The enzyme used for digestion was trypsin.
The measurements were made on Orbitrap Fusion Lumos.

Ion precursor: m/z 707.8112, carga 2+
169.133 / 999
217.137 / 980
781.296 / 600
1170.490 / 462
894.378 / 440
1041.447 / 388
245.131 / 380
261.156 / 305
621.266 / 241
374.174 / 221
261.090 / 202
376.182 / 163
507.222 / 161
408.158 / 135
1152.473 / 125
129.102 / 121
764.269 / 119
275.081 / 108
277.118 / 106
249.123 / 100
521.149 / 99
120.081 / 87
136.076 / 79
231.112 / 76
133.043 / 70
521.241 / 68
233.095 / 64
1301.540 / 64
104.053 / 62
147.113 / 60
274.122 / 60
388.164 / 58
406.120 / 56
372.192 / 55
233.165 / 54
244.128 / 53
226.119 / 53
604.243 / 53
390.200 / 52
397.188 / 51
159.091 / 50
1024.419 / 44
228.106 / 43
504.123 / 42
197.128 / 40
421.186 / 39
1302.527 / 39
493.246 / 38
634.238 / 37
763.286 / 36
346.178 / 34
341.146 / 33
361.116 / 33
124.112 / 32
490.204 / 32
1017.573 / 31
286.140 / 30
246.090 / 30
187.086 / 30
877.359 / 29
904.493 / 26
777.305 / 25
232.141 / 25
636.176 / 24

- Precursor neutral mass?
  Using (m/z − 1.00728) × 2, the mass is 1413.608 Da.

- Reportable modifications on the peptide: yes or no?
  Yes; carbamidomethylation on C6.

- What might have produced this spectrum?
  LMEFLC[+57.0215]NMDNK
Reliability: firm
Could also be: nothing close

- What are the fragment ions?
  m/z 147.113: y1
m/z 261.156: y2
m/z 376.182: y3
m/z 507.222: y4
m/z 621.266: y5
m/z 781.296: y6
m/z 894.378: y7
m/z 1041.447: y8
m/z 1170.490: y9
m/z 1301.540: y10
m/z 245.131: b2
m/z 374.174: b3
m/z 521.241: b4
m/z 129.102: y1-H2O
m/z 244.128: y2-NH3
m/z 604.243: y5-NH3
m/z 763.286: y6-H2O
m/z 764.269: y6-NH3
m/z 877.359: y7-NH3
m/z 1024.419: y8-NH3
m/z 1152.473: y9-H2O
m/z 217.137: a2
m/z 346.178: a3
m/z 493.246: a4
m/z 233.095: internal ME-CO
m/z 246.090: internal NM
m/z 249.123: internal EF-CO
m/z 261.090: internal ME
m/z 274.122: internal LC[+57.0215]
m/z 275.081: internal C[+57.0215]N
m/z 277.118: internal EF
m/z 361.116: internal NMD
m/z 372.192: internal EFL-H2O
m/z 388.164: internal LC[+57.0215]N
m/z 390.200: internal EFL
m/z 406.120: internal C[+57.0215]NM
m/z 408.158: internal MEF
m/z 421.186: internal FLC[+57.0215]
m/z 521.149: internal C[+57.0215]NMD
m/z 104.053: imm(M)
m/z 120.081: imm(F)
m/z 133.043: imm(C(cam))

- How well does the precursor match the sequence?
  The m/z calculates to 707.8118, so the error is -0.9 ppm.

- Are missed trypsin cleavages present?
  Zero.

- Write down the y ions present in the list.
  y1, y2, y3, y4, y5, y6, y7, y8, y9 and y10.